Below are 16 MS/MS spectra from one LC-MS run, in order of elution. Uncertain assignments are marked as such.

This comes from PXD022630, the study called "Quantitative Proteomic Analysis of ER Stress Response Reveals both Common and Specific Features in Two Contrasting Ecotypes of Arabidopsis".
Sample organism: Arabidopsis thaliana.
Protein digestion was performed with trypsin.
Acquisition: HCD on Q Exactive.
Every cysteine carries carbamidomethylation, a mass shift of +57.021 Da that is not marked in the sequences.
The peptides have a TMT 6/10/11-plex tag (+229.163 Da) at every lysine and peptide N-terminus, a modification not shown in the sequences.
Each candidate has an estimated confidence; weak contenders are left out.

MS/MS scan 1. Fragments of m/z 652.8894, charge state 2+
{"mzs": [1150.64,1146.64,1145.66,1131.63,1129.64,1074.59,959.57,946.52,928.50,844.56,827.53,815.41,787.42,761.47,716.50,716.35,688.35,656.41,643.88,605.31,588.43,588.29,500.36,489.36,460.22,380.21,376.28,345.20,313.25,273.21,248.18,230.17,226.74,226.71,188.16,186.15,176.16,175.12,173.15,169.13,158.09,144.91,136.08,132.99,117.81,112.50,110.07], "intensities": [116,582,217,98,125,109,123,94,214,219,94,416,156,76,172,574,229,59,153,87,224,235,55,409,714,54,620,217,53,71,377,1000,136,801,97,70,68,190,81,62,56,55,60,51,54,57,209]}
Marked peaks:
ion	m/z
y1	376.28
y2	489.36
y3	588.43
y4	716.50
y5	844.56
y6	959.57
b1	345.20
b2	460.22
b3	588.29
b4	716.35
b5	815.41
b6	928.50
y5-NH3	827.53
a4	688.35
a5	787.42
parent-NH3^2	643.88
tag ion	230.17
Plausible peptides:
* DDQQVLK selected as M+1 90%
Modified residues: only the fixed ones; Elemental formula: C51[13C]8H100N12[15N]2O18; Backbone bonds with an ion: 6 of 6

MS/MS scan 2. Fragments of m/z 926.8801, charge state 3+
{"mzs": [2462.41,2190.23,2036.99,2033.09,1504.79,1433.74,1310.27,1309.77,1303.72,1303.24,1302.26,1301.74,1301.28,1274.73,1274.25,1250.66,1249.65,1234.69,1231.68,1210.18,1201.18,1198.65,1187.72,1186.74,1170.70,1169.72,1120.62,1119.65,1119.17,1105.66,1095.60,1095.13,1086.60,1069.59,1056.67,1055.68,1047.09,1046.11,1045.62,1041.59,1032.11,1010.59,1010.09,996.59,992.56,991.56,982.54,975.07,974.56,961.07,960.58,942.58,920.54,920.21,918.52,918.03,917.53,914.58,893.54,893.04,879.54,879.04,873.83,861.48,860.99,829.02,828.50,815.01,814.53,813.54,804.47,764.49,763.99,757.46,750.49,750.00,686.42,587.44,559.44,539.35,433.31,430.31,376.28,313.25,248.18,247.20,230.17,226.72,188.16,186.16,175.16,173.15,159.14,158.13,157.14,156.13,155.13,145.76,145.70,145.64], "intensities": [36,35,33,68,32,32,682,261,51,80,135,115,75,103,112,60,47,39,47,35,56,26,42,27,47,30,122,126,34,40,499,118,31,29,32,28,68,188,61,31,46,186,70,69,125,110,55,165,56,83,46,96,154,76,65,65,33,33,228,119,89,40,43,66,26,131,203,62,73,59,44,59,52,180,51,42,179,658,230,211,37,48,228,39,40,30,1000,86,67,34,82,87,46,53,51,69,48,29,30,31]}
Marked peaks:
ion	m/z
y1	376.28
y2	539.35
y3	686.42
y4	757.46
y5	828.50
y6	991.56
y7	1120.62
y8	1249.65
y10^2	861.48
y11^2	918.03
y12^2	982.54
y13^2	1047.09
y14	2190.23
y14^2	1095.60
b1	587.44
b3	813.54
b4	942.58
b5	1055.68
b6	1170.70
b7^2	764.49
b8^2	829.02
b9^2	893.54
b10^2	975.07
b11^2	1010.59
b12^2	1046.11
b13^2	1119.65
b14^2	1201.18
y6-NH3	974.56
y8-H2O	1231.68
y14-H2O^2	1086.60
a1	559.44
parent-H2O^3	920.21
parent-NH3^3	920.54
tag ion	230.17
b3 iso1	814.53
y11^2 iso1	918.52
y6 iso1	992.56
b5 iso1	1056.67
y8 iso1	1250.66
Plausible peptides:
* KPEEIN(deam)KEEYAAFYK selected as M+2 85%
Modified residues: deamidation on N6; Elemental formula: C118[13C]16H206N22[15N]4O36; Backbone bonds with an ion: 14 of 14

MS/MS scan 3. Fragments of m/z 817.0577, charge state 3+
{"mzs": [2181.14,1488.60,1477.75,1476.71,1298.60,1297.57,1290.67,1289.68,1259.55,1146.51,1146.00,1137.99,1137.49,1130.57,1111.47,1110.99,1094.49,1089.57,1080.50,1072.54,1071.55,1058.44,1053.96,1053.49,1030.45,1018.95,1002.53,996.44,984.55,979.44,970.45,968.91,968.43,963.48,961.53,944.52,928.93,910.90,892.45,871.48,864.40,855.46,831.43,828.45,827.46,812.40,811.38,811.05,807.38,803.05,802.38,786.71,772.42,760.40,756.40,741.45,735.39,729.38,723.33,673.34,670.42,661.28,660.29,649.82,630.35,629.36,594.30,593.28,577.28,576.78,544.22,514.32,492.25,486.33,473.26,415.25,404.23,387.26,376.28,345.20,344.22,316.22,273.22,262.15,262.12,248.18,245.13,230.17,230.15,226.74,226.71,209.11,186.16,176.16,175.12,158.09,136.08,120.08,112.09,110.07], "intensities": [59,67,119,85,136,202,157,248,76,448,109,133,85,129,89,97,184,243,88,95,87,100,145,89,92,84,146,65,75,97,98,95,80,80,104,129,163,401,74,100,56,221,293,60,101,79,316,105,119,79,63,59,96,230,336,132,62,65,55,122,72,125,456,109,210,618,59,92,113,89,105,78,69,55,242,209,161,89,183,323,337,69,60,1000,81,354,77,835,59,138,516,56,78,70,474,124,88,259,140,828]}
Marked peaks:
ion	m/z
y1	175.12
y2	262.15
y4	492.25
y5	593.28
y8	892.45
y9	963.48
y12	1297.57
y17^2	910.90
y18^2	968.43
y20^2	1053.49
b1	344.22
b2	415.25
b3	514.32
b4	629.36
b5	760.40
b6	831.43
b7	944.52
y1-NH3	158.09
y2-NH3	245.13
y14-NH3	1488.60
a1	316.22
a2	387.26
a3	486.33
parent-H2O^3	811.05
parent-NH3^3	811.38
imm R-NH3	112.09
tag ion	230.17
y12 iso1	1298.60
Plausible peptides:
* NAVDMALADSSCAGLETTESR and a sodium ion in place of a proton (+21.982 Da), position not fixed by the fragments 90%

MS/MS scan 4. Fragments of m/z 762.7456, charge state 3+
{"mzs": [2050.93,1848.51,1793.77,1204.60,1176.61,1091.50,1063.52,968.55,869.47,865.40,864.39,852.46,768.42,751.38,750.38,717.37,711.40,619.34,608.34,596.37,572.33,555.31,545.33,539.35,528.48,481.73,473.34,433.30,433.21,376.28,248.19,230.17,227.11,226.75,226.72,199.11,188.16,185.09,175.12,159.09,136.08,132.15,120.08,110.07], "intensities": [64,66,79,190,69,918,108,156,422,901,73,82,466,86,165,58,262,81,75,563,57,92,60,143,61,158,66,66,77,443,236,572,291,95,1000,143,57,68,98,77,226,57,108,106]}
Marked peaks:
ion	m/z
y1	376.28
y2	539.35
y3	596.37
y4	711.40
y5	768.42
y6	869.47
y7	968.55
b4	750.38
b5	865.40
b7	1091.50
b8	1204.60
a3	608.34
a7	1063.52
int. PE-CO	199.11
int. PE	227.11
imm Y	136.08
tag ion	230.17
b4 iso1	751.38
Plausible peptides:
* ENYNDPEIIVTGN(deam)GYK selected as M+1 90%
Modified residues: deamidation on N13; Elemental formula: C96[13C]8H159N21[15N]2O34; Backbone bonds with an ion: 11 of 15

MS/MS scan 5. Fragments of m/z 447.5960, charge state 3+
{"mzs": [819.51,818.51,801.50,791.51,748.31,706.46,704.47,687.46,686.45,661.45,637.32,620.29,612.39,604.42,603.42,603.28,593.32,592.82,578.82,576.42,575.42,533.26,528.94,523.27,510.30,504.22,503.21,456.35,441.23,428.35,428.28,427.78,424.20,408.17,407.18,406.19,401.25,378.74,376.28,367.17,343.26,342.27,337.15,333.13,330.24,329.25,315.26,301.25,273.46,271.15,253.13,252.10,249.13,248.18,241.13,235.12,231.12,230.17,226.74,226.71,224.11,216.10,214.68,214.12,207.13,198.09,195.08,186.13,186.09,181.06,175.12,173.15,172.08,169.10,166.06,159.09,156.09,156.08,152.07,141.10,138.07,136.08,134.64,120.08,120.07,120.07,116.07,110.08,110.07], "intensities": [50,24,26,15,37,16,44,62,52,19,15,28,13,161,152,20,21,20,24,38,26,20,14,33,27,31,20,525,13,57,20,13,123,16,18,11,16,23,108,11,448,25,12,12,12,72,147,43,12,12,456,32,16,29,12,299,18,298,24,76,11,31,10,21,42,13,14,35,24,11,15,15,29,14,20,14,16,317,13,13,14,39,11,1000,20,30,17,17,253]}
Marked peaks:
ion	m/z
y1	156.08
y2	253.13
y4	424.20
y5	523.27
y6	637.32
b1	343.26
b2	456.35
b3	603.42
b4	704.47
b5	818.51
y1-H2O	138.07
y2-H2O	235.12
y4-H2O	406.19
y6-NH3	620.29
b4-H2O	686.45
a1	315.26
a2	428.35
a3	575.42
int. GN	172.08
int. NV-CO	186.13
int. TN-H2O	198.09
int. NV	214.12
int. TN	216.10
int. FT-H2O	231.12
int. FT	249.13
int. NVG	271.15
imm H	110.07
imm F	120.08
tag ion	230.17
Plausible peptides:
* IIFTNVGNPH 99%
Modified residues: only the fixed ones; Elemental formula: C59[13C]4H98N15[15N]O16; Precursor error: +15.7 ppm; Backbone bonds with an ion: 8 of 9

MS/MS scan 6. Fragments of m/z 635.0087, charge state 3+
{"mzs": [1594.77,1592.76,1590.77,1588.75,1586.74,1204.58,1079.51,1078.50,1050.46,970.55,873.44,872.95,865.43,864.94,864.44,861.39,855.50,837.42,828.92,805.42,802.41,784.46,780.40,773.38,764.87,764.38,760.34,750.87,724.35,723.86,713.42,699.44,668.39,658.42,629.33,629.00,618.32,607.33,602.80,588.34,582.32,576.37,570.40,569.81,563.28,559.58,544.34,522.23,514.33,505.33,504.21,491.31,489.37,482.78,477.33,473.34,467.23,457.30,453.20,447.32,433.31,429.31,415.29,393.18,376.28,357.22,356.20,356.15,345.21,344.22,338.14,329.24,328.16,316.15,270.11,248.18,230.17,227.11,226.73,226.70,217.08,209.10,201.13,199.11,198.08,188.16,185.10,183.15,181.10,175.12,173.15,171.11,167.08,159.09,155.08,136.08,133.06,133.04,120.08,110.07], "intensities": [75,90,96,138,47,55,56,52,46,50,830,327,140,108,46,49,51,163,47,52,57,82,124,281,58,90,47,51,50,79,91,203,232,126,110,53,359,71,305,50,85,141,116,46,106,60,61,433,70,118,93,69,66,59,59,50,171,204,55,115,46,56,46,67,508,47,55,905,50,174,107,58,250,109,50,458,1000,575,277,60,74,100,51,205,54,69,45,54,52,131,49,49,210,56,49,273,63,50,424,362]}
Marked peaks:
ion	m/z
y1	376.28
y2	505.33
y3	668.39
y5^2	467.23
y8	1204.58
y8^2	602.80
y10^2	723.86
y11^2	780.40
b1	344.22
b2	457.30
b3	570.40
b4	699.44
b7	970.55
a2	429.31
parent-H2O^3	629.00
parent-NH3^3	629.33
imm Y	136.08
tag ion	230.17
y10^2 iso1	724.35
Plausible peptides:
* NLIEAAEQDYEK plus a sodium ion in place of a proton (+21.982 Da), site not determined 90%

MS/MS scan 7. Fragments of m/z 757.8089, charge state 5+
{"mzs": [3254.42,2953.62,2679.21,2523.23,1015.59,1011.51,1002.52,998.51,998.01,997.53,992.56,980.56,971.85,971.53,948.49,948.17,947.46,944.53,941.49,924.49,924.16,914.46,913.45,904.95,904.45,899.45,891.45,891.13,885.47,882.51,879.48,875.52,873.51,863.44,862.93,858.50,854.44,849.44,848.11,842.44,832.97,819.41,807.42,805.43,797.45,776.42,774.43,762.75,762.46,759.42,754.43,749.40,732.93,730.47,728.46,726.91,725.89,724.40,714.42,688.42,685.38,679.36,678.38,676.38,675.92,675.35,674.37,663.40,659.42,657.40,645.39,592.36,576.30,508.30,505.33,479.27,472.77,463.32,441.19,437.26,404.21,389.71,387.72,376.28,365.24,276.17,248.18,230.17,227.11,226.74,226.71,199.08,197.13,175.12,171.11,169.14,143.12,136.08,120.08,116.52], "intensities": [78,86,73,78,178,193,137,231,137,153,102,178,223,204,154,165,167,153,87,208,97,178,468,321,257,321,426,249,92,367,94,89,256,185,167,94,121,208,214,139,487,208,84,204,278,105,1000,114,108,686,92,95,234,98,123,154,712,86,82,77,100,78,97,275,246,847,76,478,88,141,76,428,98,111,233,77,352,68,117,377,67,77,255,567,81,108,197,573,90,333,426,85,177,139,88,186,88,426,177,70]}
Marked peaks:
ion	m/z
y1	376.28
y2	505.33
y3	592.36
y4	663.40
y5	762.46
y7	992.56
y9^2	732.93
y10^2	797.45
y11^2	832.97
y12^2	882.51
y14^2	980.56
y20^3	891.13
y21^3	924.16
y23^3	971.53
b5	675.35
b6	774.43
b7	873.51
b8	944.53
b9	1015.59
y4-H2O	645.39
y9-NH3^2	724.40
tag ion	230.17
y20^3 iso1	891.45
y21^3 iso1	924.49
y23^3 iso1	971.85
Plausible peptides:
* ATGTDVVAAVEEQDSTPVVAEDKETVASEK, carrying a sodium ion in place of a proton (+21.982 Da) at an undetermined site 90%

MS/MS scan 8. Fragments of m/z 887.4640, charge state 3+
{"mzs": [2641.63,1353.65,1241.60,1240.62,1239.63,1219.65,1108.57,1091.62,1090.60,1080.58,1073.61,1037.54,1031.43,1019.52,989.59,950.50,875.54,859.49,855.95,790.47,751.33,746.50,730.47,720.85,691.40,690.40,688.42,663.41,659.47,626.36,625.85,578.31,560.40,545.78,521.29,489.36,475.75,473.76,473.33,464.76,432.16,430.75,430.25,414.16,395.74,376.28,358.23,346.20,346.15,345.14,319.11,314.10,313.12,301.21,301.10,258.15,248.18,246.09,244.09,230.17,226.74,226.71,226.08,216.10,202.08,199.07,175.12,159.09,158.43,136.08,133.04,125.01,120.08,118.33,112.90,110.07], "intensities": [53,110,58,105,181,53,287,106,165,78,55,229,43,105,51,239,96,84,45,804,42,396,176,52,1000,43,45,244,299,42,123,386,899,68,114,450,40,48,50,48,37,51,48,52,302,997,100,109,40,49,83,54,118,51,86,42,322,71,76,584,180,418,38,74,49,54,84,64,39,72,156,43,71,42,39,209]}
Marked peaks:
ion	m/z
y1	376.28
y2	489.36
y3	560.40
y4	659.47
y5	746.50
y6	875.54
y7	989.59
b2	358.23
b3	521.29
b4	578.31
b5	691.40
b6	790.47
b7	950.50
b8	1037.54
b9	1108.57
b11	1353.65
y8-NH3	1073.61
b8-H2O	1019.52
a5	663.41
a9	1080.58
int. NS	202.08
int. TN	216.10
int. NE-H2O	226.08
int. NE	244.09
int. MN	246.09
int. SVA	258.15
int. CSA-H2O	301.10
int. CSA	319.11
int. ETN	345.14
imm C(cam)	133.04
imm Y	136.08
tag ion	230.17
Plausible peptides:
* GAYGIVCSAMNSETNESVAIK selected as M+1 75%
* GAYGIVCSAMNSETN(deam)ESVAIK 20%

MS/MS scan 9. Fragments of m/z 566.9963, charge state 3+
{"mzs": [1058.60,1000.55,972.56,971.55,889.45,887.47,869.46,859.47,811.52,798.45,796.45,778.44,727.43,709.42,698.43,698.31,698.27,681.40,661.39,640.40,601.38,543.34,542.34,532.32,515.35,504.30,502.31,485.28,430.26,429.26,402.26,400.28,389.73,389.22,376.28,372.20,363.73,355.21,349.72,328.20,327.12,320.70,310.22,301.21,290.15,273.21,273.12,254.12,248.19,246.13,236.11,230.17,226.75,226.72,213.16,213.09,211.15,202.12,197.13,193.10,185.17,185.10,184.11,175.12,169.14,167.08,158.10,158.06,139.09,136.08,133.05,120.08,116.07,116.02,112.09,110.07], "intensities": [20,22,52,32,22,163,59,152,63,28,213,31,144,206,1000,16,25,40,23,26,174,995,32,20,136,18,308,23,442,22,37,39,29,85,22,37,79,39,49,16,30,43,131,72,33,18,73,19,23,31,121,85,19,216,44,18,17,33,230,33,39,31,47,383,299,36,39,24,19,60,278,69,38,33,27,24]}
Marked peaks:
ion	m/z
y1	175.12
y2	290.15
y3	389.22
y4	502.31
y5	601.38
y6	698.43
y6^2	349.72
y7	811.52
y8	971.55
b1	301.21
b2	430.26
b3	543.34
b4	640.40
b5	727.43
b6	887.47
b7	1000.55
y1-NH3	158.10
y2-NH3	273.12
y3-NH3	372.20
y4-NH3	485.28
y6-NH3	681.40
b5-H2O	709.42
b6-H2O	869.46
a1	273.21
a2	402.26
a3	515.35
a6	859.47
a7	972.56
int. PS-H2O	167.08
int. PV-CO	169.14
int. PS	185.10
int. VL-CO	185.17
int. PV	197.13
int. LP	211.15
int. VL	213.16
int. LPV	310.22
int. LVD	328.20
imm R-NH3	112.09
imm C(cam)	133.05
tag ion	230.17
Plausible peptides:
* AELPSCLPVLVDR selected as M+1 99%
Modified residues: only the fixed ones; Elemental formula: C72[13C]4H129N18[15N]O22S; Backbone bonds with an ion: 12 of 12

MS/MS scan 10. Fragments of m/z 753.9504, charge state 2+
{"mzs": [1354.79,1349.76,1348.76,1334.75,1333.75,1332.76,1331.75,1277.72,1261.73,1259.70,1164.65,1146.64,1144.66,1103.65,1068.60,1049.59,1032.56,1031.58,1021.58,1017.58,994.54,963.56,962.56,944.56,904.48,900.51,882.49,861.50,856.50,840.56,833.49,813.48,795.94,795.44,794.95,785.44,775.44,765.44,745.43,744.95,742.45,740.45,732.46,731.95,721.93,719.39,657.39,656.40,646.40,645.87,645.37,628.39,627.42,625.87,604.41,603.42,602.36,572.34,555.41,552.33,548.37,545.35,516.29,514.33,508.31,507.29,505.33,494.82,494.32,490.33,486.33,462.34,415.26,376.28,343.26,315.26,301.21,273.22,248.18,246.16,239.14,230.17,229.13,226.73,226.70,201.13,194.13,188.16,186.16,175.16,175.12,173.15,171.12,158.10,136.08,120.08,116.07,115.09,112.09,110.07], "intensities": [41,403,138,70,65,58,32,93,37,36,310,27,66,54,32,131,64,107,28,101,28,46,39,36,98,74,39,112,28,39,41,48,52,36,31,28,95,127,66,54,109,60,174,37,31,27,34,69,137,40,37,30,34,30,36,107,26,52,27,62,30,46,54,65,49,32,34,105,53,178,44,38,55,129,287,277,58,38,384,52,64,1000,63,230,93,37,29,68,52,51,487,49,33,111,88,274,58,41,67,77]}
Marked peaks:
ion	m/z
y1	175.12
y2	246.16
y5	545.35
y6	646.40
y7	775.44
y8	904.48
y9	1017.58
y10	1164.65
b1	343.26
b2	490.33
b3	603.42
b4	732.46
b5	861.50
b6	962.56
b7	1049.59
b9	1261.73
b10	1332.76
y1-NH3	158.10
y2-NH3	229.13
y6-H2O	628.39
y10-H2O	1146.64
b6-H2O	944.56
b7-H2O	1031.58
b8-H2O	1144.66
a1	315.26
a2	462.34
a7	1021.58
parent-H2O^2	744.95
parent-NH3^2	745.43
imm R-NH3	112.09
imm F	120.08
tag ion	230.17
b6 iso1	963.56
b7-H2O iso1	1032.56
b10 iso1	1333.75
b10 iso2	1334.75
Plausible peptides:
* IFLEETSLVAR 99%
Modified residues: only the fixed ones; Elemental formula: C66[13C]4H116N15[15N]O20; Precursor error: +13.7 ppm; Backbone bonds with an ion: 9 of 10

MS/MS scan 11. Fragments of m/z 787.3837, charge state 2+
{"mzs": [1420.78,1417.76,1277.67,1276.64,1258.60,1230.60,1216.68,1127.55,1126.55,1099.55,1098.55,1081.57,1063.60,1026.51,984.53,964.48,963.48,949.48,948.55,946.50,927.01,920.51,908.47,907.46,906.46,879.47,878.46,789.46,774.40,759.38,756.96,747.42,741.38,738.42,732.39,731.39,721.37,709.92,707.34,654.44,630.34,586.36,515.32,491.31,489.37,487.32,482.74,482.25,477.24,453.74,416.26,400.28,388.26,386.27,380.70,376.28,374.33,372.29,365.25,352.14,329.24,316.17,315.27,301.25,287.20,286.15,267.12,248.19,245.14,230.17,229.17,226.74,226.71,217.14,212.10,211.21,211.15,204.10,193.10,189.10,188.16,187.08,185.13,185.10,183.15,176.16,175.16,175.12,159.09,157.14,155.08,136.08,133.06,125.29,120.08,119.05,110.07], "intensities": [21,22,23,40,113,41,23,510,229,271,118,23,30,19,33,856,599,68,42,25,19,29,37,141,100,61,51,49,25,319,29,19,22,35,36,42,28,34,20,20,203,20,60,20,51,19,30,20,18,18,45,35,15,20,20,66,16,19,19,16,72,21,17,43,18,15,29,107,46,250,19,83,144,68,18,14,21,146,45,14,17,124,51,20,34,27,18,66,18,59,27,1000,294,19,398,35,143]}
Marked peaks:
ion	m/z
y1	133.06
y2	204.10
b1	329.24
b2	386.27
b3	515.32
b4	630.34
b5	759.38
b6	906.46
b7	963.48
b8	1126.55
y2-NH3	187.08
b5-H2O	741.38
a1	301.25
a3	487.32
a5	731.39
a6	878.46
a8	1098.55
int. LA-CO	157.14
int. LA	185.13
int. ML-CO	217.14
int. ML	245.14
int. MLA	316.17
int. GYM	352.14
imm F	120.08
imm Y	136.08
tag ion	230.17
a5 iso1	732.39
Plausible peptides:
* VGEDEFGYMLAN 99%
Modified residues: only the fixed ones; Elemental formula: C67[13C]4H105N14[15N]O23S; Precursor error: +12.4 ppm; Backbone bonds with an ion: 10 of 11

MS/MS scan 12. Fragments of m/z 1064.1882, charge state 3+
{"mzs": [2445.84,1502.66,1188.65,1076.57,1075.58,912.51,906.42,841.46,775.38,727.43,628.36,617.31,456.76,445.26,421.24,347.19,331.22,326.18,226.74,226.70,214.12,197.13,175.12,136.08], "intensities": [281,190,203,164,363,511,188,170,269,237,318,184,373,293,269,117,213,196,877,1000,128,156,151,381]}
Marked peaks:
ion	m/z
y1	175.12
y4	445.26
y6	617.31
y8	775.38
y9	906.42
y14	1502.66
b1	331.22
b4	628.36
b5	727.43
b6	841.46
b7	912.51
b8	1075.58
b9	1188.65
int. PV	197.13
int. VN	214.12
int. PVE	326.18
imm Y	136.08
b8 iso1	1076.57
Plausible peptides:
* TPAEVNAYLSSPVEYTNSMMSAGDAQAR selected as M+1 90%
Modified residues: only the fixed ones; Elemental formula: C132[13C]4H214N35[15N]O48S2; Backbone bonds with an ion: 13 of 27

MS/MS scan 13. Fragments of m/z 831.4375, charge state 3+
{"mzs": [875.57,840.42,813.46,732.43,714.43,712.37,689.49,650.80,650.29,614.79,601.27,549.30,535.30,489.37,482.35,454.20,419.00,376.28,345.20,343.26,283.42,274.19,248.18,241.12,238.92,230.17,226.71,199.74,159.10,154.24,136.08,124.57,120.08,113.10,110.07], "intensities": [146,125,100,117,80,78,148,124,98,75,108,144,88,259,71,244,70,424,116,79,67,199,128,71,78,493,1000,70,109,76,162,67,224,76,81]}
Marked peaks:
ion	m/z
y1	376.28
y2	489.37
y4	689.49
y5	875.57
b3	549.30
b5	840.42
imm F	120.08
imm Y	136.08
imm W	159.10
tag ion	230.17
Plausible peptides:
* FGDYQCNNAM(ox)GLWSLIK selected as M+1 65%
* FGDYQCNNAM(ox)GLWSIIK selected as M+1 25%

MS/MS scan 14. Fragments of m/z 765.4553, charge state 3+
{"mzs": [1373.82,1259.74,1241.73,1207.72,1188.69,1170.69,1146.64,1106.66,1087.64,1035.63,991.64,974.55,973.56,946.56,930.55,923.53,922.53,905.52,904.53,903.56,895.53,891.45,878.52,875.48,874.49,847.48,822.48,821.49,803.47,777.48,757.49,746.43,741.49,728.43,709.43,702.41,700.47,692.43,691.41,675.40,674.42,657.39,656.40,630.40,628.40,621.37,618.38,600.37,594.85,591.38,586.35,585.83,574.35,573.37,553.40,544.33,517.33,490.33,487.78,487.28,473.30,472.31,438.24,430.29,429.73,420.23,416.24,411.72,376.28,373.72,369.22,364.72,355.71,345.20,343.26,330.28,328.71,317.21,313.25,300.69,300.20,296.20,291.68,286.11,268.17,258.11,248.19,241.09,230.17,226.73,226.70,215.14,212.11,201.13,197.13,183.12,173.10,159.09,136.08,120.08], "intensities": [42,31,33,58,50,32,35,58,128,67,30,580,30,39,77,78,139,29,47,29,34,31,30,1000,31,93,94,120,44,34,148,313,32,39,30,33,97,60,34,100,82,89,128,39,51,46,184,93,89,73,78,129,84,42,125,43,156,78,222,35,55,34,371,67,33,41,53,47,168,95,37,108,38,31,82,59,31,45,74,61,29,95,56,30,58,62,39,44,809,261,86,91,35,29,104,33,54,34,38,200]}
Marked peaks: none made
Plausible peptides: unidentified

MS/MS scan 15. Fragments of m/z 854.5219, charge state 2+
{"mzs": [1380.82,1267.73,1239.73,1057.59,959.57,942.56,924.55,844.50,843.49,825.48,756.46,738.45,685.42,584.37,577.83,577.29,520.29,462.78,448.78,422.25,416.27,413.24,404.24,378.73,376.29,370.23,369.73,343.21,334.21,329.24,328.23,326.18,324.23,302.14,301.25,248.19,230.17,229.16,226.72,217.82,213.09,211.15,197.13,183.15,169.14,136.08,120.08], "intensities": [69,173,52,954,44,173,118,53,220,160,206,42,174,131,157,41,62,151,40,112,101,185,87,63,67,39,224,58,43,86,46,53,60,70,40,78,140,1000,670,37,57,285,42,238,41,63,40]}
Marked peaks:
ion	m/z
y2	229.16
y3	328.23
b1	329.24
b2	416.27
b4	584.37
b5	685.42
b6	756.46
b7	843.49
b8	942.56
b9	1057.59
b11	1267.73
b12	1380.82
y2-H2O	211.15
b6-H2O	738.45
b7-H2O	825.48
b8-H2O	924.55
a11	1239.73
int. VP-CO	169.14
int. VP	197.13
int. DP	213.09
int. SVD	302.14
int. PLI	324.23
int. DPL	326.18
tag ion	230.17
b7 iso1	844.50
Plausible peptides:
* VSPATASVDPLIVPL 99%
Modified residues: only the fixed ones; Elemental formula: C76[13C]4H135N16[15N]O23; Precursor error: +15.9 ppm; Backbone bonds with an ion: 11 of 14

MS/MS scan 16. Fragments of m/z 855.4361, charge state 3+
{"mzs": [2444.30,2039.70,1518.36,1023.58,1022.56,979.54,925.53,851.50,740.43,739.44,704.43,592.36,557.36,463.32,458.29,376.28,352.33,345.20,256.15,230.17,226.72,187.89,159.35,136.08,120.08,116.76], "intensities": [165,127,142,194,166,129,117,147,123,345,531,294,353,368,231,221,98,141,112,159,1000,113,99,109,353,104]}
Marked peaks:
ion	m/z
y1	376.28
y2	463.32
y3	592.36
y4	739.44
y5	925.53
y6	1022.56
b1	345.20
b2	458.29
b3	557.36
b4	704.43
b5	851.50
b6	979.54
imm F	120.08
tag ion	230.17
y4 iso1	740.43
y6 iso1	1023.58
Plausible peptides:
* DLVFFQN(deam)GMMEPWFESK 85%
Modified residues: deamidation on N7; Elemental formula: C114[13C]8H176N22[15N]2O32S2; Precursor error: +12.9 ppm; Backbone bonds with an ion: 12 of 16